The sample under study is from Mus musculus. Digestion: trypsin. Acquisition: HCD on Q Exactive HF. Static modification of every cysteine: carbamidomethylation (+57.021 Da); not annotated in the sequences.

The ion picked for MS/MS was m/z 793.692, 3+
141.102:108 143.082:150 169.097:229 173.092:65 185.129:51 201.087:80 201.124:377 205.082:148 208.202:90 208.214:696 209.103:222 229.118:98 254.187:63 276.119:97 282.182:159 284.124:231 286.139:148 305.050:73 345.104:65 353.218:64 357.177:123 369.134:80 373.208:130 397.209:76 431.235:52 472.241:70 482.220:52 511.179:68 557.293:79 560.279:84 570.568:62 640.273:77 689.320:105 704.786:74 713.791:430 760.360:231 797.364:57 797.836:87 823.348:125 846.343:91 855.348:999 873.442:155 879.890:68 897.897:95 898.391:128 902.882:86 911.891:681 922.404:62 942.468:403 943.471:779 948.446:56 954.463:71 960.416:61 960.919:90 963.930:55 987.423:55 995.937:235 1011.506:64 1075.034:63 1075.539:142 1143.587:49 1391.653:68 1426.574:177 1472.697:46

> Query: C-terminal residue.
Aspartate [D].

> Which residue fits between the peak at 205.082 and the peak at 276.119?
Between the peaks lies a gap of 71.037, matching alanine (A), for which the residue mass is 71.037.

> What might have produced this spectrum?
AHCLSEVEHDTM(+15.99)PADLPAIAAD
Estimated confidence: almost certain, 99%

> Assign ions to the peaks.
205.082 y2 | 276.119 y3 | 557.293 y6 | 209.103 b2 | 369.134 b3 | 482.220 b4 | 797.364 b7 | 640.273 b11²⁺ | 1426.574 b12 | 713.791 b12²⁺ | 797.836 b14²⁺ | 855.348 b15²⁺ | 911.891 b16²⁺ | 960.416 b17²⁺ | 995.937 b18²⁺ | 704.786 b12-H2O²⁺ | 846.343 b15-H2O²⁺ | 902.882 b16-H2O²⁺ | 282.182 int. LPA | 284.124 int. PAD | 353.218 int. PAIA | 397.209 int. PADL | 960.919 b17²⁺ 13C

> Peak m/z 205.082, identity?
m/z 205.082 is assigned as y2, that is, the last 2 residues (AD), charge 1+.